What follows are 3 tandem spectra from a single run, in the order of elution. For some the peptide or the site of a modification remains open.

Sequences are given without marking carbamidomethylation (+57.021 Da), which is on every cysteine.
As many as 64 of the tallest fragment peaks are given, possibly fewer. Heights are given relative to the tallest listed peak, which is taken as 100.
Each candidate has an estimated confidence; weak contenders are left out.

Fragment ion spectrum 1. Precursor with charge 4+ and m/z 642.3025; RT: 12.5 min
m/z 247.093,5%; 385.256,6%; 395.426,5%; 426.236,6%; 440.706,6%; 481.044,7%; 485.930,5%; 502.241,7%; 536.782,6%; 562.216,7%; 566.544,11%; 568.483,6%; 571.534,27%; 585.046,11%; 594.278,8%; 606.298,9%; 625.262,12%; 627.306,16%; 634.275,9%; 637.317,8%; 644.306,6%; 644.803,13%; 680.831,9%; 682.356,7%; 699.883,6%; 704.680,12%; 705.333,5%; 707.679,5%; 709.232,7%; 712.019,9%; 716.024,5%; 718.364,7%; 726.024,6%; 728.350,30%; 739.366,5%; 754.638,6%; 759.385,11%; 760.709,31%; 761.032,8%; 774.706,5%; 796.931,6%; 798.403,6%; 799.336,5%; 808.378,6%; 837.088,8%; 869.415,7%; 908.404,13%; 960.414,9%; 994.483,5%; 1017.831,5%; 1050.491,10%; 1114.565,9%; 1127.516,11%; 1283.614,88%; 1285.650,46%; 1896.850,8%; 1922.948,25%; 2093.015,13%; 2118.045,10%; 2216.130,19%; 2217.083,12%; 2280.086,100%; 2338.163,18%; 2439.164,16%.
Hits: no peptide assigned

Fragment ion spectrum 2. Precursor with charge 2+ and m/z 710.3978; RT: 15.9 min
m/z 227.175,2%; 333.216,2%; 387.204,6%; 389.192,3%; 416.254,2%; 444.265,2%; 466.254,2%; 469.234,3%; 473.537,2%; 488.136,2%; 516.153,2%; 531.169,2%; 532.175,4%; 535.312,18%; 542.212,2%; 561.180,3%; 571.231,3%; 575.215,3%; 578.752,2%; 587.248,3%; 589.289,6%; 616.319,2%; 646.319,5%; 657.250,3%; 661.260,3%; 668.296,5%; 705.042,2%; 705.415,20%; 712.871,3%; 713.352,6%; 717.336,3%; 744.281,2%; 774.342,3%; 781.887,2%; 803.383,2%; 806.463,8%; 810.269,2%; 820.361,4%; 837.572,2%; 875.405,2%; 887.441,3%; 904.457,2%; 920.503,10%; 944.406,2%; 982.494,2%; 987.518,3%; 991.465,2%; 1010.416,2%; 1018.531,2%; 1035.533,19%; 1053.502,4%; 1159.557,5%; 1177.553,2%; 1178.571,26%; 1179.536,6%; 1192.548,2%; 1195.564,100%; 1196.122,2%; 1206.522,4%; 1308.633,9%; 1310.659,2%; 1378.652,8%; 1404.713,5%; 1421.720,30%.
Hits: unknown

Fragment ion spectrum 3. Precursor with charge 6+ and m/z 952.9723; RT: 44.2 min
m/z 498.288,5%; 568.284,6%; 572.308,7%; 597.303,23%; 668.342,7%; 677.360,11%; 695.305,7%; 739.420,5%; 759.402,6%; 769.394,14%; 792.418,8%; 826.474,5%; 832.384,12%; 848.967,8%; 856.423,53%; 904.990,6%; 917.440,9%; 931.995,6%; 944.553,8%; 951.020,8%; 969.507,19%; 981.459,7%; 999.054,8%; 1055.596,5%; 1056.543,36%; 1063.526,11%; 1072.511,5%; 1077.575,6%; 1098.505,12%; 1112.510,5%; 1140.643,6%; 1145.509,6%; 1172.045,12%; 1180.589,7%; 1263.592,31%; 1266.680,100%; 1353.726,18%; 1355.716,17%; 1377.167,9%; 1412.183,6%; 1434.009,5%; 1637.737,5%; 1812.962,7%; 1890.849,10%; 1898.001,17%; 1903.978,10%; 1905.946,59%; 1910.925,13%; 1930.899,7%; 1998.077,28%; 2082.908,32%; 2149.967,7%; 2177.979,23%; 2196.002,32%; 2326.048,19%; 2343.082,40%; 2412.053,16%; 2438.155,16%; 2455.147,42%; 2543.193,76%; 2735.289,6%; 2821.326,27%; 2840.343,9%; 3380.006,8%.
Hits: no peptide assigned
Several fragments fit a peptide of similar m/z: FATTFYQHLADSKNDNDNIFLSPLSISTAFAMTK (4+, m/z 952.96): 597.303: y5, 668.342: y6, 769.394: y7, 856.423: y8, 969.507: y9, 1056.543: y10, 1266.680: y12, 2082.908: b18, 2196.002: b19, 2343.082: b20, 2543.193: b22, 2840.343: b25

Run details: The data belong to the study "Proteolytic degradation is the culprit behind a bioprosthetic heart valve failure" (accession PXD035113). The sample originates from Homo sapiens. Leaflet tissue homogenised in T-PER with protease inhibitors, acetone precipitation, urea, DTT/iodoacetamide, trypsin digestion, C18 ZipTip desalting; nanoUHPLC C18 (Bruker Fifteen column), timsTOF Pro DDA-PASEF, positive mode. Enzyme: trypsin.